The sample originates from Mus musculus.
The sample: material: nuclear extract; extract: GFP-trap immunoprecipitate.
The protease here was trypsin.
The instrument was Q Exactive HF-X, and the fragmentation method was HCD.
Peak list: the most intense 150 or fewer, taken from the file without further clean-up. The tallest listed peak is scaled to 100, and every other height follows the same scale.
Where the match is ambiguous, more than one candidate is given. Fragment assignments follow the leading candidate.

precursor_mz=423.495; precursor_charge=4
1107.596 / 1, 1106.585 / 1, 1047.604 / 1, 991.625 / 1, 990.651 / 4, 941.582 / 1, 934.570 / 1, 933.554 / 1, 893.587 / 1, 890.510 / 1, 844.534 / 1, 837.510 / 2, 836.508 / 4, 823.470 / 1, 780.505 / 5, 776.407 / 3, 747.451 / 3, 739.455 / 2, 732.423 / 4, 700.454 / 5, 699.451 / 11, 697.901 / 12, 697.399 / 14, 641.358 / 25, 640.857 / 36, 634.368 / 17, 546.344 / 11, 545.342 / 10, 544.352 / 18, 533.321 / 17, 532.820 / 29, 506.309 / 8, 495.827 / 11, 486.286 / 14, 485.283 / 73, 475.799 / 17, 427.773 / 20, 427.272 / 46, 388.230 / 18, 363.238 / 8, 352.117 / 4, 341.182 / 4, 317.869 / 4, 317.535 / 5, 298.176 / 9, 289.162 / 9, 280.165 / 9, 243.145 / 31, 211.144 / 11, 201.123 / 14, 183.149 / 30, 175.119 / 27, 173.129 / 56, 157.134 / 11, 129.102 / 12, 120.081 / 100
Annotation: 175.119 y1, 427.272 y7^2, 475.799 y8^2, 317.535 y8^3, 532.820 y10^2, 640.857 y12^2, 697.399 y13^2, 201.123 b2, 298.176 b3, 739.455 y6-NH3, 836.508 y7-NH3, 1047.604 y10-NH3, 280.165 b3-H2O, 173.129 a2, 317.869 y8^3 iso1, 427.773 y7^2 iso1, 533.321 y10^2 iso1, 641.358 y12^2 iso1, 697.901 y13^2 iso1, 837.510 y7-NH3 iso1
Putative IDs:
  SLPLSEGGPPLRIAQR [0.90]
Modifications: none
Cleavages seen: 7 of 15
From protein: Msx2-interacting protein (Spen, Q62504)
Protein's organism: Mus musculus
Order not shown by the fragments: S1-L2, S5-E6, P10-Q15